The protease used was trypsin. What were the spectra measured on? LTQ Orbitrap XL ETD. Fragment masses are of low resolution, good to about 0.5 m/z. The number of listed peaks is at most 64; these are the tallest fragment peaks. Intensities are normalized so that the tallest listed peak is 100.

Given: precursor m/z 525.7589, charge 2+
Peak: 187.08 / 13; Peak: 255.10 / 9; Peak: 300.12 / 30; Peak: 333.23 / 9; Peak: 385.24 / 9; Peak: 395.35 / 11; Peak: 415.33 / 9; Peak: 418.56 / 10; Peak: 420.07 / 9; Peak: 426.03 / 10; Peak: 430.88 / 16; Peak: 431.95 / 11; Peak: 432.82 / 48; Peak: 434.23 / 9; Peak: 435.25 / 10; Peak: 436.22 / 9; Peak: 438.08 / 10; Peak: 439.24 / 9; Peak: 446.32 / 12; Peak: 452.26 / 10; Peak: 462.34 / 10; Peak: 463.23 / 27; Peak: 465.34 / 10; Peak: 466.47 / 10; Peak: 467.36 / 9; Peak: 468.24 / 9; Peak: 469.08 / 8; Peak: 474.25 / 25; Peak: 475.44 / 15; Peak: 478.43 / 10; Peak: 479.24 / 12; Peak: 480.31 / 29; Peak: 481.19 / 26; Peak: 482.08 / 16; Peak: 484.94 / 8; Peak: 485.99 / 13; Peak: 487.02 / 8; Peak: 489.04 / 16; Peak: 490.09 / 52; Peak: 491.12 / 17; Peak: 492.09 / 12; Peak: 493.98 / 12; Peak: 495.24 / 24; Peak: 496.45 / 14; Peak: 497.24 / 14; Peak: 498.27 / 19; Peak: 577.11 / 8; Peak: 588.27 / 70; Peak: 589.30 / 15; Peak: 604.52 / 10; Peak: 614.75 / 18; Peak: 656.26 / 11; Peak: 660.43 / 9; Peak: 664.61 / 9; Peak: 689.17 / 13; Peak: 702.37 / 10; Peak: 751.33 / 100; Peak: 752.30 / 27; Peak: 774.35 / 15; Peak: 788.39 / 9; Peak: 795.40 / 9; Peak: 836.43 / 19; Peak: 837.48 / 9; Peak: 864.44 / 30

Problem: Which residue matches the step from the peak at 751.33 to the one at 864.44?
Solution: The match is leucine or isoleucine (L/I): gap 113.11, residue mass 113.08.

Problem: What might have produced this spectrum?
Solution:
1. DALYNPTEK, 99%

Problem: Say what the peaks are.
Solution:
y(6) 751.33
y(5) 588.27
y(7)^2 432.82
y(7) 864.44
b(3) 300.12
b(4) 463.23
y(6)+i 752.30
y(4) 474.25
y(5)+i 589.30
b(2) 187.08
b(6)-H2O 656.26
y(8)^2 468.24

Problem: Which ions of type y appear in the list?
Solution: y4, y5, y6, y7 and y8.

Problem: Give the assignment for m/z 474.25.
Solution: Peak at m/z 474.25, assigned y(4): the last 4 residues (PTEK), charge 1+.

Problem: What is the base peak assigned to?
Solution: The ion observed at m/z 751.33 is y(6). It represents the last 6 residues (YNPTEK), charge 1+.

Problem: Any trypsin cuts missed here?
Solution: The peptide contains none.